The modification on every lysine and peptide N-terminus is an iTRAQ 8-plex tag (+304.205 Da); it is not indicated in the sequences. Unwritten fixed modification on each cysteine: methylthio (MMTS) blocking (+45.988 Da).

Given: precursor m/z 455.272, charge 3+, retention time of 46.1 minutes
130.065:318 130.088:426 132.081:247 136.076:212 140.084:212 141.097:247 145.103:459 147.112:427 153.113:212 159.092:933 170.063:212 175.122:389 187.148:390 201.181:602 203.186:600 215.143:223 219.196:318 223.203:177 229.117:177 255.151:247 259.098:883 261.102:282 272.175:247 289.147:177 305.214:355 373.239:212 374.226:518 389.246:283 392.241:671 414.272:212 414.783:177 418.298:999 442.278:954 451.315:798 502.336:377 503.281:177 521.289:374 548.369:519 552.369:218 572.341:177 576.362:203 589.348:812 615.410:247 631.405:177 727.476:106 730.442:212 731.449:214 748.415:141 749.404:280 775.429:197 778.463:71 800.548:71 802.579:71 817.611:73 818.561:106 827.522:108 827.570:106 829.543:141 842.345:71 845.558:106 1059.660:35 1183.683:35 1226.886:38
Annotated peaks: 175.122 y1 | 305.214 intact tag | 389.246 y3 | 392.241 b1 | 502.336 y4 | 503.281 b2-H2O | 521.289 b2 | 615.410 y5 | 730.442 y6 | 749.404 b4
Possible sequences:
1. SEIDLLTIR (secure, 99%)
Formula: C53[13C]7H106N15[15N]O19; Calculated monoisotopic mass: 1362.8025 Da; Matched intensity: 17%; Backbone bonds with an ion: 7 of 8; Neutral mass: 1362.794 Da; Stretches of unproven order: T7-I8

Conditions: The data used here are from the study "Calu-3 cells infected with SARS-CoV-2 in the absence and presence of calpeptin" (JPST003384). organism=Homo sapiens. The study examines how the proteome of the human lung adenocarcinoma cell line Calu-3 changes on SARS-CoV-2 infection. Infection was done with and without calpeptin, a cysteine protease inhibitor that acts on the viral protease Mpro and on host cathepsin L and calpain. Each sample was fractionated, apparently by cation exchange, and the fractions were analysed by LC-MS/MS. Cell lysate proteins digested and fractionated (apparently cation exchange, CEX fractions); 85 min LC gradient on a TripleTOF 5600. The sample: strain: Calu-3; material: cells. Enzyme: trypsin. Run on TripleTOF 5600.